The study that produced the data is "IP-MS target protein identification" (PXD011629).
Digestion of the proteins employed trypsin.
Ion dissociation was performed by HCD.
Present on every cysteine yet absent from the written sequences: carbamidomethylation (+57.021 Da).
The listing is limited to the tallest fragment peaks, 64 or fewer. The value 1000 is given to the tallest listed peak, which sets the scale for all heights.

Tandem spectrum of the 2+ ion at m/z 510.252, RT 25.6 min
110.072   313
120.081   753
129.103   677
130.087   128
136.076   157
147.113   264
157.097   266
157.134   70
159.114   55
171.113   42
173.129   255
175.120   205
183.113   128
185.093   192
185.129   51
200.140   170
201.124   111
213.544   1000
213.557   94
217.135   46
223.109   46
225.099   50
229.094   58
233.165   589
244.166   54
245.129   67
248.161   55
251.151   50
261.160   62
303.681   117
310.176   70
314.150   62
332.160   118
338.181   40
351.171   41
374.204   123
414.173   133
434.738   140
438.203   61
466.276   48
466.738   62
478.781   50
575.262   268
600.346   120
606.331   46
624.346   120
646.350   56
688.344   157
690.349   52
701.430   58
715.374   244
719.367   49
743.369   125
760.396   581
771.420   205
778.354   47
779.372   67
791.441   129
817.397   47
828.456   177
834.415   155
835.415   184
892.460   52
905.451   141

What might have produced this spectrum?
SPFLHSGM[Oxidation]K
Reliability: 99%

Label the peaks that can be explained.
147.113: y1, 351.171: y3, 438.203: y4, 575.262: y5, 688.344: y6, 835.415: y7, 466.738: y8(2+), 185.093: b2, 332.160: b3, 129.103: y1-18, 130.087: y1-17, 374.204: y4-64, 624.346: y6-64, 771.420: y7-64, 817.397: y7-18, 434.738: y8-64(2+), 314.150: b3-18, 157.097: a2, 338.181: internal-LHS, 110.072: immonium H, 120.081: immonium F

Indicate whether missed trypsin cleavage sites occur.
No missed cleavages.

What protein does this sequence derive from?
AT-rich interactive domain-containing protein 1A (ARID1A, O14497, Homo sapiens), residues 1604 to 1612.